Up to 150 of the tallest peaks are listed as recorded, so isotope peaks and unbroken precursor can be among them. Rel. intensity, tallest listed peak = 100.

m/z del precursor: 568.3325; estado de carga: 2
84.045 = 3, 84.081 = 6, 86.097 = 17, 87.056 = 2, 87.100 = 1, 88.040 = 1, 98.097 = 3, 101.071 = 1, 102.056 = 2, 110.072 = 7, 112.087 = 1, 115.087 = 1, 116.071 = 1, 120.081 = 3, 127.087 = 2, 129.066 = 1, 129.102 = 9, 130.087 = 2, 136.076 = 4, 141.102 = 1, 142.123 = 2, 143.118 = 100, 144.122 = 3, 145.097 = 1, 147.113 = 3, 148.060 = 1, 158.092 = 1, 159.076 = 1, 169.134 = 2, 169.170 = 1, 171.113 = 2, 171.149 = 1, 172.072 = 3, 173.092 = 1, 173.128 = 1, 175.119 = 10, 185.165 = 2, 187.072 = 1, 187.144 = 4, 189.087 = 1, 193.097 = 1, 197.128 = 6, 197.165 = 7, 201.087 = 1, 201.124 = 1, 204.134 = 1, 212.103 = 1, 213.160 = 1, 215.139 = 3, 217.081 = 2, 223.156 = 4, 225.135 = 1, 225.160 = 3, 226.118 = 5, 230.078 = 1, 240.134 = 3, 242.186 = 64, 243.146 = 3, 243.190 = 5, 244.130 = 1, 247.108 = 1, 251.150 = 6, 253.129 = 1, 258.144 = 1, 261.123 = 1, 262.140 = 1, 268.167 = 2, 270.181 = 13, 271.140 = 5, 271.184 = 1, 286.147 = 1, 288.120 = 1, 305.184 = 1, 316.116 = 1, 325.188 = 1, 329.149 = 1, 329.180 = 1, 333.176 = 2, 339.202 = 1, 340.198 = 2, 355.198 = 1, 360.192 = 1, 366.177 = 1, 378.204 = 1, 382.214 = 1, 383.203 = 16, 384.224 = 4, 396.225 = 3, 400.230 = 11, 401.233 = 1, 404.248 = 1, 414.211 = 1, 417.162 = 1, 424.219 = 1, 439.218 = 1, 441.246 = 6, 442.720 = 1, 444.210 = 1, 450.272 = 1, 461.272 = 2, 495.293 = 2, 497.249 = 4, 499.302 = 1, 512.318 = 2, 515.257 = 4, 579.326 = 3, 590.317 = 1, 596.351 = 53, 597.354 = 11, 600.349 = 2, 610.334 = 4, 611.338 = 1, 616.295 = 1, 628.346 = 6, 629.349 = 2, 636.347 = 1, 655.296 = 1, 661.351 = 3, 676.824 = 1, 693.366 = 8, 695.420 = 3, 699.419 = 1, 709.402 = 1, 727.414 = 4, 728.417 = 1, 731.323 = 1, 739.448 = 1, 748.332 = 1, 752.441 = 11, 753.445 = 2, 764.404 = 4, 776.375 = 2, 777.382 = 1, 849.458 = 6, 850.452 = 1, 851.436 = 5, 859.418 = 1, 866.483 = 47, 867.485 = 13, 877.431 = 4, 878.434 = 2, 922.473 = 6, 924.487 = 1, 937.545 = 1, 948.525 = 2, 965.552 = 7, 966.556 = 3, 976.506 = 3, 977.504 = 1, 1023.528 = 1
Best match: (+57.02)-LVNGVPVPQR, 85%
PTMs: carbamidomethylation on the N-terminus
Elemental formula: C50H86N16O14
Calculated monoisotopic mass: 1134.6509 Da
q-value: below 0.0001
From protein: S-adenosylmethionine synthase (PHATRDRAFT_bd913, B7S466)
Neutral mass: 1134.650 Da
Order not fixed by the main ion series: P8-Q9
Fragment matches: 84.045 (imm. Q-NH3), 86.097 (imm. L/I), 87.056 (imm. N), 87.100 (imm. L/I M+1), 101.071 (imm. Q), 112.087 (imm. R-NH3), 143.118 (a1), 144.122 (a1 M+1), 158.092 (y1-NH3), 169.134 (internal VP-CO), 171.113 (b1), 172.072 (internal NG), 175.119 (y1), 197.128 (internal VP), 226.118 (internal PQ), 242.186 (a2), 243.190 (a2 M+1), 270.181 (b2), 271.140 (internal VNG), 271.184 (b2 M+1), 325.188 (internal VPQ), 383.203 (y3-NH3), 384.224 (b3), 400.230 (y3), 401.233 (y3 M+1), 424.219 (b4-NH3), 441.246 (b4), 499.302 (y4), 579.326 (y5-NH3), 596.351 (y5), 597.354 (y5 M+1), 695.420 (y6), 752.441 (y7), 753.445 (y7 M+1), 849.458 (y8-NH3), 866.483 (y8), 867.485 (y8 M+1), 948.525 (y9-NH3), 965.552 (y9), 966.556 (y9 M+1)

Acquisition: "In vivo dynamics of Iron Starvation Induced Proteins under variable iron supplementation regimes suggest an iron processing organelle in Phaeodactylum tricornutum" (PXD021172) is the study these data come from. Species: Phaeodactylum tricornutum. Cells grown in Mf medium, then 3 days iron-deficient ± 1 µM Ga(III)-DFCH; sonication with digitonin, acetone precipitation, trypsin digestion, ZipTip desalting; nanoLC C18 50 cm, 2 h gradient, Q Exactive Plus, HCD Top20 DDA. Sample conditions: material: cells. Digestion protease: trypsin. Data acquired on Q Exactive Plus.